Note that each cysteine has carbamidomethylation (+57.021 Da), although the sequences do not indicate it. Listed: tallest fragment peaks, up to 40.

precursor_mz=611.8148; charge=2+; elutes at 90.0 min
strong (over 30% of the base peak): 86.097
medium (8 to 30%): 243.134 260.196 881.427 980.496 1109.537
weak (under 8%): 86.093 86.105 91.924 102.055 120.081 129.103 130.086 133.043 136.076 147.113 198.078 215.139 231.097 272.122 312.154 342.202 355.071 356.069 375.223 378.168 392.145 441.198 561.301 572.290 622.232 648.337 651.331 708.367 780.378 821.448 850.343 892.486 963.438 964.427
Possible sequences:
1. VE(+14.02)VTEFEDIK, 65%
Observed mass: 1221.615 Da
Ion assignments: {"immonium L/I": 86.10, "b2": 243.13, "y8": 980.50, "y7": 881.43, "y2": 260.20, "y1": 147.11, "immonium F": 120.08, "a2": 215.14, "y1-H2O": 129.10, "b3": 342.20, "y5": 651.33, "internal-FED": 392.15, "y1-NH3": 130.09, "y6": 780.38, "y3": 375.22, "internal-TE": 231.10, "immonium E": 102.06, "b8": 963.44, "b5": 572.29, "internal-TEF": 378.17}

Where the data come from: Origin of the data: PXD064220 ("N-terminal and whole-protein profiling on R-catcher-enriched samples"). This sample is of Homo sapiens origin. Protease used: trypsin. Spectra were acquired by HCD fragmentation; the instrument was Q Exactive.